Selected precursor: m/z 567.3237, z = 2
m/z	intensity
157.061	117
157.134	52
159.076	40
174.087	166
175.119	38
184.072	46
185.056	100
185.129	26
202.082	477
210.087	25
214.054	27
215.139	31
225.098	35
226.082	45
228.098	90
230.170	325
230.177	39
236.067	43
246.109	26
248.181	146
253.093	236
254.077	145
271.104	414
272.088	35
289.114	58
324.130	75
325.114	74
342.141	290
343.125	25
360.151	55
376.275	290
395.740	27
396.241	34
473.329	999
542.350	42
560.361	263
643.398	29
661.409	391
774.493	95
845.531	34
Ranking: {"NSSAITSPK[+229.1629]": "99%"}
Mods: a TMT 6/10/11-plex tag on K9; Calculated monoisotopic mass: 1132.6291 Da; Error: +3.3 ppm; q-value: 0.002; Organism: Mus musculus; Measured neutral mass: 1132.633 Da
Interpreted peaks: 157.134 [int. AI-CO]; 159.076 [int. SA]; 174.087 [a2]; 184.072 [b2-H2O]; 185.056 [b2-NH3]; 185.129 [int. AI]; 202.082 [b2]; 215.139 [int. IT]; 228.098 [int. SSA-H2O]; 230.170 [whole tag]; 246.109 [int. SSA]; 271.104 [b3-H2O]; 272.088 [b3-NH3]; 289.114 [b3]; 342.141 [b4-H2O]; 343.125 [b4-NH3]; 360.151 [b4]; 376.275 [y1]; 473.329 [y2]; 542.350 [y3-H2O]; 560.361 [y3]; 643.398 [y4-H2O]; 661.409 [y4]; 774.493 [y5]; 845.531 [y6]

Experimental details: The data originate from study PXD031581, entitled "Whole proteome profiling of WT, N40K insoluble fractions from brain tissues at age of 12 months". The specimen is from Mus musculus. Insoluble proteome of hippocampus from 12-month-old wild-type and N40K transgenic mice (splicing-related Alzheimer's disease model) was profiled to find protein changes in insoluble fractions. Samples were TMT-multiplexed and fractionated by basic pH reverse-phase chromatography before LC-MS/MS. Hippocampus extracted with RIPA; insoluble pellet in 8 M urea/2% SDS, in-gel digestion, TMT labeling, basic pH RP-HPLC into 80 fractions, 2.5 h C18 nanoLC gradient, Q Exactive HF data-dependent MS/MS. The sample: run type: fraction series; material: hippocampus; time: 12 months of age; extract: RIPA-insoluble fraction (8 M urea, 2% SDS); tmt mix: wild type and N40K transgenic; fraction: 28. Proteolysis: trypsin. Mass spectrometer Q Exactive HF, fragmentation HCD.